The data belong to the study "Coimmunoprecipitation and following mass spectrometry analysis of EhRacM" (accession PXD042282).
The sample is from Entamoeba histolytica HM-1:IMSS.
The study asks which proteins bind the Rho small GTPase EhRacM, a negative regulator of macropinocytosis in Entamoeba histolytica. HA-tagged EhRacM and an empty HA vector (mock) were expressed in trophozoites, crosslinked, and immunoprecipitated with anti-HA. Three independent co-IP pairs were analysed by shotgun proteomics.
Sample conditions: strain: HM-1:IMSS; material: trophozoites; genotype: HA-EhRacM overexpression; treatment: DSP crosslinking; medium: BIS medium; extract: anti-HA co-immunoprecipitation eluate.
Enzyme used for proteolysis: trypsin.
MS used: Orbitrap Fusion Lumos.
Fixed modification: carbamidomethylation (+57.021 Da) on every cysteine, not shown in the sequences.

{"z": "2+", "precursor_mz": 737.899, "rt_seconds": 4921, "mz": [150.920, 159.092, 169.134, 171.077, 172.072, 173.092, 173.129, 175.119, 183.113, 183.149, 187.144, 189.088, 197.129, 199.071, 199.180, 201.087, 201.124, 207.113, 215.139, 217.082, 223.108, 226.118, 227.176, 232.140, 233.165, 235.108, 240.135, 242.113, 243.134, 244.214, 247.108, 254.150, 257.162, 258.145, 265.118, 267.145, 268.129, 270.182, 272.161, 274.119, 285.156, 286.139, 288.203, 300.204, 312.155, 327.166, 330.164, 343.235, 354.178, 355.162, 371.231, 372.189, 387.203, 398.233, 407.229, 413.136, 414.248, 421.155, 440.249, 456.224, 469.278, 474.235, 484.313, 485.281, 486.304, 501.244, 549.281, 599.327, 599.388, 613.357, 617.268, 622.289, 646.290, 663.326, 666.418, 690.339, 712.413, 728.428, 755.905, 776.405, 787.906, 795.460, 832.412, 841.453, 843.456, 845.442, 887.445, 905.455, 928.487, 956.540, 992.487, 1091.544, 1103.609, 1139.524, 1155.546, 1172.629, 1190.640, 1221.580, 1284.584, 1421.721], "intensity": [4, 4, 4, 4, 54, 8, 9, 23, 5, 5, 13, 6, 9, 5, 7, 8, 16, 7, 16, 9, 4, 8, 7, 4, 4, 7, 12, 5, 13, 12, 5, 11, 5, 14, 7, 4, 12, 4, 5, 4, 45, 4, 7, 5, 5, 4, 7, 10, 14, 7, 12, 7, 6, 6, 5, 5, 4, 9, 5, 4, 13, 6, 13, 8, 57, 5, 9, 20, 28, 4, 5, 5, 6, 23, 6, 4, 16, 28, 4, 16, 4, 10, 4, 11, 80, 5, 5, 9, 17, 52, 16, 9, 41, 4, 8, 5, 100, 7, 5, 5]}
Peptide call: NGLSFIDEIPTLR
Estimated confidence: 99%
Alternatives: none in contention
Modifications: none
Chemical formula: C66H107N17O21
Calculated mass: 1473.7827 Da
Explained intensity: 55%
Bonds covered: 10 of 12
Observed mass: 1473.783 Da
Residues the ladder does not order: N1-G2, P10-T11
Assigned peaks: 172.072: b2 | 173.129: int(LS-CO) | 175.119: y1 | 183.113: int(LS-H2O) | 201.124: int(LS) | 207.113: int(SF-CO) | 235.108: int(SF) | 240.135: int(GLS-H2O) | 243.134: int(EI) | 257.162: a3 | 258.145: int(GLS) | 267.145: b3-H2O | 268.129: b3-NH3 | 285.156: b3 | 288.203: y2 | 354.178: b4-H2O | 355.162: b4-NH3 | 372.189: b4 | 469.278: y4-NH3 | 486.304: y4 | 501.244: b5-H2O | 599.388: y5 | 728.428: y6 | 843.456: y7 | 956.540: y8 | 1103.609: y9 | 1172.629: y10-H2O | 1190.640: y10
Apparently also in the isolation window: ITGVLLESIEYSELNNM(+15.99)LR, 3+, precursor 737.38. Ions: 215.139: b2 | 272.161: b3 | 371.231: b4 | 484.313: b5 | 549.281: y4 | 663.326: y5 | 776.405: y6 | 905.455: y7 | 992.487: y8 | 1155.546: y9 | 1284.584: y10